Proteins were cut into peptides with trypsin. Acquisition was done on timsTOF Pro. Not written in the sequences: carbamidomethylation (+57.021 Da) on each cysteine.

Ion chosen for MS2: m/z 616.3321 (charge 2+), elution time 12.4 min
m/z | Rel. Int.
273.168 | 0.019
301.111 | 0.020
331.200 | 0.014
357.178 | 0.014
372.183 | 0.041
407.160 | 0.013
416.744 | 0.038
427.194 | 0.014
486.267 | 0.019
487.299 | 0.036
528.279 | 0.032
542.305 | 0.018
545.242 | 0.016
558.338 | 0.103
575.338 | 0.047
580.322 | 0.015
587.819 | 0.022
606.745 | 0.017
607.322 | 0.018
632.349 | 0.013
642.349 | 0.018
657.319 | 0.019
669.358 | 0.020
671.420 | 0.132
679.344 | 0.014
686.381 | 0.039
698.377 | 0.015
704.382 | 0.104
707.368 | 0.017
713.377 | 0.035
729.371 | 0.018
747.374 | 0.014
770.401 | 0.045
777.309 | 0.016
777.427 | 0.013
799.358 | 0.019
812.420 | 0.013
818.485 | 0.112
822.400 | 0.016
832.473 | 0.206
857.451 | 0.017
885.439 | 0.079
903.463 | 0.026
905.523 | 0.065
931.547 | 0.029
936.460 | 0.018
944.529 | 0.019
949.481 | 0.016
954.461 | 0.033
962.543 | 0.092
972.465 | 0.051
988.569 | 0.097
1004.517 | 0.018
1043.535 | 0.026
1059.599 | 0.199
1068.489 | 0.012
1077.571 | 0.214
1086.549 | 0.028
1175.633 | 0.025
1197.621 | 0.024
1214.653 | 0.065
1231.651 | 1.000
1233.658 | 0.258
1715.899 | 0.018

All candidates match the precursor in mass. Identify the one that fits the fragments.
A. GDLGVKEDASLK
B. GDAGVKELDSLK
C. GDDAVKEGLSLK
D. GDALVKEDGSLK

B

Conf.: almost certain, 99%
Fragment assignments:
301.111  b(4)
416.744  y(7)++
486.267  y(9)-NH3++
528.279  b(6)
575.338  y(5)
587.819  y(11)++
607.322  precursor-H2O++
657.319  b(7)
686.381  y(6)-H2O
704.382  y(6)
770.401  b(8)
832.473  y(7)
885.439  b(9)
931.547  y(8)
954.461  b(10)-H2O
972.465  b(10)
988.569  y(9)
1059.599  y(10)
1231.651  precursor